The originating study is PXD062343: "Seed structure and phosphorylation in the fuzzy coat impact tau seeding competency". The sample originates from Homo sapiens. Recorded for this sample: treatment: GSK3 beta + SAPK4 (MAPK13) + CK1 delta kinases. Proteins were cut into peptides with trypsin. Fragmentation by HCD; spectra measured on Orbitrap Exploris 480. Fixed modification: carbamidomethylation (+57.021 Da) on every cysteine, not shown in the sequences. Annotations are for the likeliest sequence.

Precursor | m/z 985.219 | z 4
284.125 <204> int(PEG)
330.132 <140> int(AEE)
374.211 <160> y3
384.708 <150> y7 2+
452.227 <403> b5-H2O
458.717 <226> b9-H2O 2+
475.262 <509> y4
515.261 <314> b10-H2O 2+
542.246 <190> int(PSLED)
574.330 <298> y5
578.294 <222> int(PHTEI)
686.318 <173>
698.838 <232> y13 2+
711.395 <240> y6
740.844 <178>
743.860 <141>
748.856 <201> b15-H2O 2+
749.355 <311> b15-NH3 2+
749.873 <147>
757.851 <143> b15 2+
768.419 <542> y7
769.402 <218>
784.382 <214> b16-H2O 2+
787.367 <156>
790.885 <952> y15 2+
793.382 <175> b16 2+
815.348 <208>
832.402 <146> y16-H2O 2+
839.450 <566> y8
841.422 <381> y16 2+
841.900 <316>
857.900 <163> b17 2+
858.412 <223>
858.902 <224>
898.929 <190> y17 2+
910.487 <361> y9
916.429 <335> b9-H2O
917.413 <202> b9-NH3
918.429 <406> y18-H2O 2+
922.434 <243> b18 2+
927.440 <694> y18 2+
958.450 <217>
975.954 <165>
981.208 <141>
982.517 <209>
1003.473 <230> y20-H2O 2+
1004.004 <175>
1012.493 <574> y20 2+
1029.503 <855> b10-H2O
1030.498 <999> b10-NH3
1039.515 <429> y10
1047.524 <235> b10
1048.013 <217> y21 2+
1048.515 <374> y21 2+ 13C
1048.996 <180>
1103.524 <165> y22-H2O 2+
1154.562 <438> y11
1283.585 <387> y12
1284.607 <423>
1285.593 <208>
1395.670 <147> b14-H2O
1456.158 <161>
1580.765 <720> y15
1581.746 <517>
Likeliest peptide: QAAAQPHTEIPEGT[Dehydrated]TAEEAGIGDTPSLEDEAAGHVTQAR, 0.30; alternatively QAAAQPHTEIPE[Dehydrated]GTTAEEAGIGDTPSLEDEAAGHVTQAR, 0.25; alternatively QAAAQPHTEIPEGTT[Dehydrated]AEEAGIGDTPSLEDEAAGHVTQAR, 0.20
Neutral mass: 3936.847 Da